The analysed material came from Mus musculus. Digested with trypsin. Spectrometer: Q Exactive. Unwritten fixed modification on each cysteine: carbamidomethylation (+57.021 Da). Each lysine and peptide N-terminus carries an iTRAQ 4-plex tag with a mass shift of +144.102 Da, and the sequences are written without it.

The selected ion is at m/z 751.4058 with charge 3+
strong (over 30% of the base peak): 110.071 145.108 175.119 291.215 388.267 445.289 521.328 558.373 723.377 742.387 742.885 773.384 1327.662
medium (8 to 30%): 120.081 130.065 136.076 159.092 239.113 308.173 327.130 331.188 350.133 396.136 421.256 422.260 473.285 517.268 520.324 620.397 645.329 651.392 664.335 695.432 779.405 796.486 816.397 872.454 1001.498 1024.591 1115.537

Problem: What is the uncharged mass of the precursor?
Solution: 2251.196 Da, which is the difference m/z − 1.00728 multiplied by 3.

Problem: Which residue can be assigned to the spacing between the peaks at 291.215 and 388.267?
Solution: Measured gap 97.052 versus residue mass 97.053: a match to proline (P).

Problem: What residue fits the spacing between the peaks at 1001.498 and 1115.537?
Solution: The spacing of 114.039 matches asparagine (N), whose residue mass is 114.043.

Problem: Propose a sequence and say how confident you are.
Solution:
* WWQQVENIDITHLGPK (99%)

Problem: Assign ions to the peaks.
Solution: 291.215 -> y1, 388.267 -> y2, 445.289 -> y3, 558.373 -> y4, 695.432 -> y5, 796.486 -> y6, 1024.591 -> y8, 331.188 -> b1, 517.268 -> b2, 645.329 -> b3, 773.384 -> b4, 872.454 -> b5, 1001.498 -> b6, 1115.537 -> b7, 239.113 -> internal TH, 308.173 -> internal HLG, 110.071 -> H immonium, 159.092 -> W immonium, 145.108 -> intact tag